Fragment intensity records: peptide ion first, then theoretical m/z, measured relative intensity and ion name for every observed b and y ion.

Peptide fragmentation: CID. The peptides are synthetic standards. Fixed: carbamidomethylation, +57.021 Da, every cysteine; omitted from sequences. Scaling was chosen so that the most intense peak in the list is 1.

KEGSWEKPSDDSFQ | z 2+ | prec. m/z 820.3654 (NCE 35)
258.145/0.025 (b2)
294.145/0.060 (y2)
315.166/0.022 (b3)
381.177/0.024 (y3)
402.198/0.018 (b4)
423.211/0.005 (b7^2+)
462.209/0.004 (y8^2+)
496.204/0.047 (y4)
515.254/0.004 (b9^2+)
572.767/0.033 (b10^2+)
588.278/0.078 (b5)
611.231/0.015 (y5)
630.281/0.106 (b11^2+)
663.286/0.021 (y11^2+)
673.797/0.040 (b12^2+)
691.797/0.030 (y12^2+)
698.263/0.106 (y6)
717.320/0.355 (b6)
747.331/1.000 (b13^2+)
756.318/0.098 (y13^2+)
795.316/0.842 (y7)
845.415/0.722 (b7)
923.411/0.213 (y8)
942.468/0.022 (b8)
1029.500/0.035 (b9)
1052.453/0.068 (y9)
1144.527/0.179 (b10)
1238.532/0.063 (y10)
1259.554/0.152 (b11)
1325.564/0.034 (y11)
1346.586/0.078 (b12)
1382.586/0.124 (y12)
1493.654/0.159 (b13)
1511.629/0.090 (y13)

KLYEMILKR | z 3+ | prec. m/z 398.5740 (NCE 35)
152.111/0.015 (y2^2+)
175.119/0.316 (y1)
203.128/0.029 (b3^2+)
208.653/0.080 (y3^2+)
242.186/0.089 (b2)
265.195/0.064 (y4^2+)
303.214/0.165 (y2)
330.715/0.254 (y5^2+)
333.170/0.034 (b5^2+)
389.712/0.961 (b6^2+)
395.236/0.002 (y6^2+)
405.250/0.025 (b3)
416.298/0.348 (y3)
446.254/0.072 (b7^2+)
476.768/0.623 (y7^2+)
510.302/0.167 (b8^2+)
529.382/0.221 (y4)
533.310/1.000 (y8^2+)
534.292/0.128 (b4)
660.423/0.027 (y5)
665.333/0.061 (b5)
778.417/0.012 (b6)
789.465/0.045 (y6)
891.501/0.002 (b7)
952.528/0.003 (y7)

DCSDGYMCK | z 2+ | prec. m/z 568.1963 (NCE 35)
276.065/0.290 (b2)
301.127/0.001 (y4^2+)
307.143/0.150 (y2)
329.638/0.001 (y5^2+)
363.097/0.056 (b3)
387.151/0.002 (y6^2+)
430.667/0.004 (y7^2+)
438.184/0.244 (y3)
478.124/0.096 (b4)
510.683/0.098 (y8^2+)
535.145/0.034 (b5)
601.247/0.069 (y4)
658.269/0.248 (y5)
698.209/0.097 (b6)
773.296/0.260 (y6)
829.249/0.082 (b7)
860.328/1.000 (y7)
989.280/0.075 (b8)
1020.358/0.001 (y8)

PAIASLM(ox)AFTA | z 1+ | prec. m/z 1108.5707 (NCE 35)
338.171/0.005 (y3)
353.218/0.047 (b4)
409.208/0.001 (y4)
440.250/0.028 (b5)
553.334/0.089 (b6)
556.244/0.040 (y5)
669.328/0.042 (y6)
700.370/0.201 (b7)
756.360/0.034 (y7)
771.407/0.471 (b8)
827.397/0.063 (y8)
918.475/1.000 (b9)
940.481/0.047 (y9)
1011.518/0.002 (y10)
1019.523/0.757 (b10)

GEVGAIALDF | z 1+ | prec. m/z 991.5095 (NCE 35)
286.140/0.006 (b3)
343.161/0.006 (b4)
394.197/0.010 (y3)
414.198/0.040 (b5)
465.234/0.016 (y4)
527.282/0.196 (b6)
578.318/0.030 (y5)
598.320/0.266 (b7)
649.356/0.015 (y6)
706.377/0.030 (y7)
711.404/0.464 (b8)
805.445/0.060 (y8)
826.430/1.000 (b9)
934.488/0.002 (y9)